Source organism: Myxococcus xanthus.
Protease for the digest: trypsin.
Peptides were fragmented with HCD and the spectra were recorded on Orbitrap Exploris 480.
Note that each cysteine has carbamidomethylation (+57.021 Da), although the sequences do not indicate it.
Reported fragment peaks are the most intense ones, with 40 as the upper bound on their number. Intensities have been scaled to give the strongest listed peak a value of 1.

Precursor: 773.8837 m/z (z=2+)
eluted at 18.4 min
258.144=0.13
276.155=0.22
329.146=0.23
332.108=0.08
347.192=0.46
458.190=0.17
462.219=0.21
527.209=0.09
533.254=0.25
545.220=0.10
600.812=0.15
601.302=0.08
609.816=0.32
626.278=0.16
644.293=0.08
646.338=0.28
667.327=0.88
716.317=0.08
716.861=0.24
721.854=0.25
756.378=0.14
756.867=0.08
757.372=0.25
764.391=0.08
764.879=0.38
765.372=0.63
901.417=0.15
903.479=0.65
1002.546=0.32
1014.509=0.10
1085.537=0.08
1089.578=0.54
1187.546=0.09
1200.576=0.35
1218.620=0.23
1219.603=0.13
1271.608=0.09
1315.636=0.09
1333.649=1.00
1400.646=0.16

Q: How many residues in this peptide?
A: The peptide has 14 residues.

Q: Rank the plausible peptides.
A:
- NVDESVKELADAEK (prob. 99%)

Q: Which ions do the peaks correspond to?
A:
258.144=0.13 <y(2)-H2O>
276.155=0.22 <y(2)>
329.146=0.23 <b(3)>
332.108=0.08 <int DES>
347.192=0.46 <y(3)>
458.190=0.17 <b(4)>
462.219=0.21 <y(4)>
527.209=0.09 <b(5)-H2O>
533.254=0.25 <y(5)>
545.220=0.10 <b(5)>
600.812=0.15 <y(11)-H2O++>
601.302=0.08 <y(11)-NH3++>
609.816=0.32 <y(11)++>
626.278=0.16 <b(6)-H2O>
644.293=0.08 <b(6)>
646.338=0.28 <y(6)>
667.327=0.88 <y(12)++>
716.317=0.08 <none>
716.861=0.24 <y(13)++>
721.854=0.25 <none>
756.378=0.14 <none>
756.867=0.08 <none>
757.372=0.25 <y(7)-H2O>
764.391=0.08 <none>
764.879=0.38 <p-H2O++>
765.372=0.63 <p-NH3++>
901.417=0.15 <b(8)>
903.479=0.65 <y(8)>
1002.546=0.32 <y(9)>
1014.509=0.10 <b(9)>
1085.537=0.08 <b(10)>
1089.578=0.54 <y(10)>
1187.546=0.09 <none>
1200.576=0.35 <b(11)>
1218.620=0.23 <y(11)>
1219.603=0.13 <none>
1271.608=0.09 <b(12)>
1315.636=0.09 <y(12)-H2O>
1333.649=1.00 <y(12)>
1400.646=0.16 <b(13)>

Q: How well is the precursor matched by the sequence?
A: Compared with the calculated m/z (773.8834), the error amounts to +0.4 ppm.

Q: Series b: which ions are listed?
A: b3, b4, b5, b6, b8, b9, b10, b11, b12 and b13.

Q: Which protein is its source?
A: Lipoprotein (BHS09_24595, A0AAE6G3C7), residues 370 to 383 (shared; other genes: 1).